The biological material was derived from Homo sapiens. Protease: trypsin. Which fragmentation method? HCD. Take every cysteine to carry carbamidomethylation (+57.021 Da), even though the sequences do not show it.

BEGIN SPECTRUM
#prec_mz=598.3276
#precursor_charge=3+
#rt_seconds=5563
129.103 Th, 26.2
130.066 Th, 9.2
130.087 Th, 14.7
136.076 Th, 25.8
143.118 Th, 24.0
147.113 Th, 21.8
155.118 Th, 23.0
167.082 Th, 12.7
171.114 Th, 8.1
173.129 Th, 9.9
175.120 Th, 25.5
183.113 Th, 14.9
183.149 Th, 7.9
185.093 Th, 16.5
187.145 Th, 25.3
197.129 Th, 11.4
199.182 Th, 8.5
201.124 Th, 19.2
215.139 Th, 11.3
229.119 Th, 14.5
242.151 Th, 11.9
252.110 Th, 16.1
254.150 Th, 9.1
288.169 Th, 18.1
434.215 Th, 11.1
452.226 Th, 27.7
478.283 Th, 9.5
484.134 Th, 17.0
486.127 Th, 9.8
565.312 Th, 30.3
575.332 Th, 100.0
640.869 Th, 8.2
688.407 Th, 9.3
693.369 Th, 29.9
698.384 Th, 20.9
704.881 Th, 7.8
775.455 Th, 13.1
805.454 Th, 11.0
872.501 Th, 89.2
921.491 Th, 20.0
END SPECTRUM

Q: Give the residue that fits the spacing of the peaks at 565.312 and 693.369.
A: The spacing comes out at 128.057. That corresponds to glutamine (Q), residue mass 128.059.

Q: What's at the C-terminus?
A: It is arginine (R).

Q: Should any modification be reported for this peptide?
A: No, none to report.

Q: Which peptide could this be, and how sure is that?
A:
1. HNSILQLDPSIPGVFR (prob. 99%)

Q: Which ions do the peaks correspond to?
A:
y1 175.120
y4 478.283
y5 575.332
y5(2+) 288.169
y7 775.455
y8 872.501
b2 252.110
b4 452.226
b5 565.312
b6 693.369
b8 921.491
b4-18 434.215
internal PS-18 167.082
internal SI-28 173.129
internal SI-18 183.113
internal PS 185.093
internal SI 201.124
internal LD 229.119
internal LQ 242.151
internal PGV 254.150

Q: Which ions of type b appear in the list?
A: b2, b4, b5, b6 and b8.